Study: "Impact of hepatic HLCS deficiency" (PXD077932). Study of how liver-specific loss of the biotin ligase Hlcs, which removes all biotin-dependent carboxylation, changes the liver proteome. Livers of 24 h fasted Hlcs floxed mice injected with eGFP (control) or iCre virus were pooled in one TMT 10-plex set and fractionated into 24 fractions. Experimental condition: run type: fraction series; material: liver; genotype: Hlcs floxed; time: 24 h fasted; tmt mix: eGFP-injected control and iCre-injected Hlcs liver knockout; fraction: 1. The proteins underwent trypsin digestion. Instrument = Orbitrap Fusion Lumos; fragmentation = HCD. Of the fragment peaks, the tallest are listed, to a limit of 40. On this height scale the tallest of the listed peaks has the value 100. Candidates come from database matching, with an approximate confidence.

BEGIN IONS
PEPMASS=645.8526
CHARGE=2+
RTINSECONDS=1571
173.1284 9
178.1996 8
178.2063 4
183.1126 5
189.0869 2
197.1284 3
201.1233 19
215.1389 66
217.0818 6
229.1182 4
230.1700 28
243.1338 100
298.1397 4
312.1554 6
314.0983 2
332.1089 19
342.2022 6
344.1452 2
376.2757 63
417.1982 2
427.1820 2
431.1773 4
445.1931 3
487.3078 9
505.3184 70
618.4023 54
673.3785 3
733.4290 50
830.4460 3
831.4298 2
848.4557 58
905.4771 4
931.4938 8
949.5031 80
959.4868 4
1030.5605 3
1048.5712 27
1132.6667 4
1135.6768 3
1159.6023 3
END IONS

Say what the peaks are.
243.13 is b(2), 949.50 is y(6), 505.32 is y(2), 215.14 is a(2), 376.28 is y(1), 848.46 is y(5), 618.40 is y(3), 733.43 is y(4), 230.17 is whole tag, 1048.57 is y(7), 332.11 is int TDD, 201.12 is int VT, 487.31 is y(2)-H2O, 173.13 is int VT-CO, 931.49 is y(6)-H2O, 217.08 is int TD, 342.20 is b(3), 183.11 is int VT-H2O, 229.12 is int EV, 431.18 is int VTDD, 830.45 is y(5)-H2O, 1030.56 is y(7)-H2O, 445.19 is int EVTD, 1159.60 is y(8)-H2O, 189.09 is int TD-CO, 831.43 is y(5)-NH3, 344.15 is int DDL, 314.10 is int TDD-H2O

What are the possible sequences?
* LEVTDDLEK[TMT6plex] 0.99